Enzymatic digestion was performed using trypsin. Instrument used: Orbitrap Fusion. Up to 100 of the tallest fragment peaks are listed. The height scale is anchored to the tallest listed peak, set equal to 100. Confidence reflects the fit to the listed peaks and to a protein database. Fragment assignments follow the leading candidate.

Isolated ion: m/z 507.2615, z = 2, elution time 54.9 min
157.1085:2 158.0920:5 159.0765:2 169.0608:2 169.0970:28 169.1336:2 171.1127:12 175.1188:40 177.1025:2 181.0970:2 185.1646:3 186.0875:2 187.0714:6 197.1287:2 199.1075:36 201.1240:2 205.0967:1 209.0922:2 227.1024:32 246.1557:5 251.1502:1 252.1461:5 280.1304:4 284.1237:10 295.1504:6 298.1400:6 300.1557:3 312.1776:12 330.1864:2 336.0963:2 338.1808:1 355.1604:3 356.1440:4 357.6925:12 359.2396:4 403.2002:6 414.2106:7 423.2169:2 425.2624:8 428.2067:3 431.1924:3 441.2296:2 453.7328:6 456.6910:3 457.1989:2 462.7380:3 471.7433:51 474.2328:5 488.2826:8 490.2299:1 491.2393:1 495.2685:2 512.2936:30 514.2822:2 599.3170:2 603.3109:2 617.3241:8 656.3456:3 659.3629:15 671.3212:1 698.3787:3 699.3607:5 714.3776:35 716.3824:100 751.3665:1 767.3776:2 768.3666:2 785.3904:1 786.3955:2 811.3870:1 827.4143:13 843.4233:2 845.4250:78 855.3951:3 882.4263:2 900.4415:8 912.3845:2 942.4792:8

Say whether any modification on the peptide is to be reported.
No modifications to list.

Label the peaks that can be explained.
175.12 y1 +R | 312.18 y2 +H | 425.26 y3 +L | 512.29 y4 +S | 659.36 y5 +F | 330.19 y5^2 | 716.38 y6 +G | 845.43 y7 +E | 423.22 y7^2 | 942.48 y8 +P | 471.74 y8^2 | 169.10 b2 +AP | 298.14 b3 +E | 355.16 b4 +G | 157.11 y1-18 | 158.09 y1-17 | 295.15 y2-17 | 495.27 y4-17 | 698.38 y6-18 | 699.36 y6-17 | 827.41 y7-18 | 414.21 y7-18^2 | 462.74 y8-18^2 | 280.13 b3-18 | 159.08 internal EG-28 | 169.06 internal EG-18 | 177.10 internal GF-28 | 187.07 internal EG | 199.11 internal PE-28 | 201.12 internal SL | 205.10 internal GF | 209.09 internal PE-18 | 227.10 internal PE | 251.15 internal LH | 284.12 internal PEG | 338.18 internal SLH | 431.19 internal PEGF

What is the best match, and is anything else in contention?
APEGFSLHR
Certainty: very strong
Close rivals: none in contention

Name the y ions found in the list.
y1, y2, y3, y4, y5, y6, y7 and y8.

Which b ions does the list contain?
b2, b3 and b4.

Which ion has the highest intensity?
m/z 716.3824 is assigned as y6, that is, the last 6 residues (GFSLHR), charge 1+.